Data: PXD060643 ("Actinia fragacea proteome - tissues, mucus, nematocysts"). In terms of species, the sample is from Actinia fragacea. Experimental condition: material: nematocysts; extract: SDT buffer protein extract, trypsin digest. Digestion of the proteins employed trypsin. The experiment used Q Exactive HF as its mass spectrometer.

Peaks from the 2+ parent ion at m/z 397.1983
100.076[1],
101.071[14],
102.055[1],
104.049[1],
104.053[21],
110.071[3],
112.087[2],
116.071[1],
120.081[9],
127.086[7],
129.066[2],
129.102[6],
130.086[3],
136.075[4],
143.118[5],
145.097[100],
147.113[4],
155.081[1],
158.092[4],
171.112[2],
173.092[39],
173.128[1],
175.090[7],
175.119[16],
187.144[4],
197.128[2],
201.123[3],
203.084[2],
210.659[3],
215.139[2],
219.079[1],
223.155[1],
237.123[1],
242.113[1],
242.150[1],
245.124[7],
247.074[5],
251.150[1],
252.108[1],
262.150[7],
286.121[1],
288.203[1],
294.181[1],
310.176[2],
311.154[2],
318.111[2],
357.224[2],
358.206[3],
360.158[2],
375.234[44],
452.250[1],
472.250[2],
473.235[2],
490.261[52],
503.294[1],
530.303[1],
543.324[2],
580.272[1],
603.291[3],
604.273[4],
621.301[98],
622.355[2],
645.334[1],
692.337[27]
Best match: TAMDLSR, 99%
PTMs: none | Precursor error: +2.6 ppm | Intensity explained: 83% | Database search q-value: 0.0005 | Observed mass: 792.382 Da | Order not shown by the fragments: none
Peaks accounted for:
imm. M 104.053
imm. R-NH3 112.087
a2+ 145.097
b2-H2O+ 155.081
y1-NH3+ 158.092
b2+ 173.092
int(LS-CO) 173.128
int(AM-CO) 175.090
y1+ 175.119
int(LS) 201.123
int(AM) 203.084
int(MD-CO) 219.079
y4-NH3++ 237.123
y2-NH3+ 245.124
int(MD) 247.074
y2+ 262.150
b3-H2O+ 286.121
y5++ 311.154
int(AMD) 318.111
y3-H2O+ 357.224
y3-NH3+ 358.206
int(MDL) 360.158
y3+ 375.234
y4-H2O+ 472.250
y4-NH3+ 473.235
y4+ 490.261
y5-H2O+ 603.291
y5-NH3+ 604.273
y5+ 621.301
y6+ 692.337